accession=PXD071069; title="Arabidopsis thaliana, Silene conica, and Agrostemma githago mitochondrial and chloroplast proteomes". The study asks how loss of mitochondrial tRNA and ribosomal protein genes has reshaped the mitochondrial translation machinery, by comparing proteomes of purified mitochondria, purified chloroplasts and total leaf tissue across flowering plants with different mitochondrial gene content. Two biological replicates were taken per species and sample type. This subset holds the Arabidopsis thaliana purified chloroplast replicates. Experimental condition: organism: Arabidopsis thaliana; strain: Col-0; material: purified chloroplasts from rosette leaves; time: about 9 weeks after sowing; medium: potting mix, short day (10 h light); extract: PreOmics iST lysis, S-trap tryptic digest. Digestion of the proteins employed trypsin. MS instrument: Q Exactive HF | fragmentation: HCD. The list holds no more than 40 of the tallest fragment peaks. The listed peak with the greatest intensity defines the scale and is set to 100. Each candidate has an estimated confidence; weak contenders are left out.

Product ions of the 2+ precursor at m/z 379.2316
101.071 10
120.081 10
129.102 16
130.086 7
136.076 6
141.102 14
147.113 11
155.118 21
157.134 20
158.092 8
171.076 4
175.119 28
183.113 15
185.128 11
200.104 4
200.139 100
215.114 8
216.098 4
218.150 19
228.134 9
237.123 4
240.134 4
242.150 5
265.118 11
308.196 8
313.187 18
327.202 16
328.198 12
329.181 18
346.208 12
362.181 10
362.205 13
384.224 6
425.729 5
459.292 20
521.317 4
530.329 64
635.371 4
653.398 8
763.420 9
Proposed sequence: NIALQAK
Confidence: 0.99
Modifications: none
Chemical formula: C33H60N10O10
Calculated monoisotopic mass: 756.4494 Da
Intensity explained: 63%
Cleavages seen: 5 of 6
Precursor neutral mass: 756.449 Da
Residues the ladder does not order: N1-I2
Peak annotations:
101.071 10 Q immonium
120.081 10 ?
129.102 16 y1-H2O
130.086 7 y1-NH3
136.076 6 ?
141.102 14 ?
147.113 11 y1
155.118 21 ?
157.134 20 int(IA-CO)
158.092 8 ?
171.076 4 ?
175.119 28 ?
183.113 15 ?
185.128 11 int(IA)
200.104 4 int(QA)
200.139 100 a2
215.114 8 ?
216.098 4 ?
218.150 19 y2
228.134 9 b2
237.123 4 ?
240.134 4 ?
242.150 5 int(LQ)
265.118 11 ?
308.196 8 ?
313.187 18 int(ALQ)
327.202 16 ?
328.198 12 y3-H2O
329.181 18 y3-NH3
346.208 12 y3
362.181 10 ?
362.205 13 ?
384.224 6 int(ALQA)
425.729 5 ?
459.292 20 y4
521.317 4 ?
530.329 64 y5
635.371 4 ?
653.398 8 ?
763.420 9 ?